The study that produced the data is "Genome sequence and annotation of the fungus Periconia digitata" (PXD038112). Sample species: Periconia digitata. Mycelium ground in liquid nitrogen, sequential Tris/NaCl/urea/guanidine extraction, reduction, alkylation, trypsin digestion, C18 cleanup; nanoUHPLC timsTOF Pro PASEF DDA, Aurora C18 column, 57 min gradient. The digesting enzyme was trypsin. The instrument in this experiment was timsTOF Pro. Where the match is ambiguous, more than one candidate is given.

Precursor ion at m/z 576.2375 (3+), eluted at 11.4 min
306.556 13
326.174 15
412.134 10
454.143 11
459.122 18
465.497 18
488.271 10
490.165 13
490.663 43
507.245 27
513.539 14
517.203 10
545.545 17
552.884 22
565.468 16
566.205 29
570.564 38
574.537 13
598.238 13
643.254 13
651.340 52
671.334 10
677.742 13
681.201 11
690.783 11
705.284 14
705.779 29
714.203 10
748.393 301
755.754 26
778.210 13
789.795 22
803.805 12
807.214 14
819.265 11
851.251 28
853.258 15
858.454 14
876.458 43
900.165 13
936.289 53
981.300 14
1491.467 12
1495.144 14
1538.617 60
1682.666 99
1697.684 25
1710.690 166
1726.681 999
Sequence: STQQSEHQPYDVVR and an iron(III) ion in place of three protons (+52.911 Da), position not fixed by the fragments - 90%
Protein match: Fimbrin (PDIGIT_LOCUS8514, A0A9W4XKY7)
Fragment matches: 326.174 -> y5²⁺, 490.165 -> b8²⁺, 570.564 -> parent-NH3³⁺, 598.238 -> y9²⁺, 651.340 -> y5, 677.742 -> b11²⁺, 705.779 -> y11²⁺, 714.203 -> b6, 748.393 -> y6, 851.251 -> b7, 858.454 -> y7-H2O, 876.458 -> y7, 1538.617 -> y12